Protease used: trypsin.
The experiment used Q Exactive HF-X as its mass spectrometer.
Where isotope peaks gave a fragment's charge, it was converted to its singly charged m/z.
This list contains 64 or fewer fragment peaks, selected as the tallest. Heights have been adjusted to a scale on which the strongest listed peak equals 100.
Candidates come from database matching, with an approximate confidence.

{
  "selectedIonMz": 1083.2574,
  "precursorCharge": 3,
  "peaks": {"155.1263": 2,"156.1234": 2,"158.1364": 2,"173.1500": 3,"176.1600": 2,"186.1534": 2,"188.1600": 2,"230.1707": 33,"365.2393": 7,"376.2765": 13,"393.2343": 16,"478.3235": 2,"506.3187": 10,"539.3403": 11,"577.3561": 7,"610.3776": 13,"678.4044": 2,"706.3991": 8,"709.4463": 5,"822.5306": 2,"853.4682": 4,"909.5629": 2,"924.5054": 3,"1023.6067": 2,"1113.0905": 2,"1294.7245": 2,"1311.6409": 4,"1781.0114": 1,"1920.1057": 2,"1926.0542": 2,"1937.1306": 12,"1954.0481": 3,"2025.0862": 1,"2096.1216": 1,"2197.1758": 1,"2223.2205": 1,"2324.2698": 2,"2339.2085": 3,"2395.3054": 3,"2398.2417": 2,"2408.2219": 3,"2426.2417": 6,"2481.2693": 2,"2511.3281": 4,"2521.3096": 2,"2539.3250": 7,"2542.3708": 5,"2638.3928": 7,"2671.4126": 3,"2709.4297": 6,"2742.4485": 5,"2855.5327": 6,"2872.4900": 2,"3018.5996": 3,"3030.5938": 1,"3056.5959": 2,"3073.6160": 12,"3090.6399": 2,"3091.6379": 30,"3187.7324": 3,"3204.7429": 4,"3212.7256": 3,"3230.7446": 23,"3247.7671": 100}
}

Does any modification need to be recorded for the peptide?
Yes. Modification list: a TMT 6/10/11-plex tag on the N-terminus, a TMT 6/10/11-plex tag on K12 and a TMT 6/10/11-plex tag on K23.

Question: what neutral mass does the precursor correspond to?
3246.750 Da, the result of (m/z minus 1.00728) times 3.

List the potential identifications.
(+229.16)-YLAEFATGNDRK(+229.16)EAAENSLVAYK(+229.16)
Reliability: 99%
Close rivals: nothing close

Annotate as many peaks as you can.
tag ion at 230.1707, a1 at 365.2393, y1 at 376.2765, b1 at 393.2343, a2 at 478.3235, b2 at 506.3187, y2 at 539.3403, b3 at 577.3561, y3 at 610.3776, a4 at 678.4044, b4 at 706.3991, y4 at 709.4463, y5 at 822.5306, b5 at 853.4682, y6 at 909.5629, b6 at 924.5054, y7 at 1023.6067, b16²⁺ at 1113.0905, y10 at 1294.7245, b10 at 1311.6409, y12 at 1781.0114, y13-NH3 at 1920.1057, a13 at 1926.0542, y13 at 1937.1306, b13 at 1954.0481, b14 at 2025.0862, b15 at 2096.1216, y16 at 2223.2205, y17 at 2324.2698, b17 at 2339.2085, y18 at 2395.3054, a18 at 2398.2417, b18-H2O at 2408.2219, b18 at 2426.2417, a19 at 2511.3281, b19-H2O at 2521.3096, b19 at 2539.3250, y19 at 2542.3708, b20 at 2638.3928, y20 at 2671.4126, b21 at 2709.4297, y21 at 2742.4485, y22 at 2855.5327, b22 at 2872.4900, precursor at 3247.7671

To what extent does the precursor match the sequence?
Compared with the calculated m/z (1083.2571), the error amounts to +0.3 ppm.

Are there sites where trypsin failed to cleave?
2 missed: after R11 and K12.

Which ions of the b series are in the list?
b1, b2, b3, b4, b5, b6, b10, b13, b14, b15, b16, b17, b18, b19, b20, b21 and b22.

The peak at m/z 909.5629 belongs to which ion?
The m/z 909.5629 peak is y6, meaning the last 6 residues (SLVAYK), charge 1+.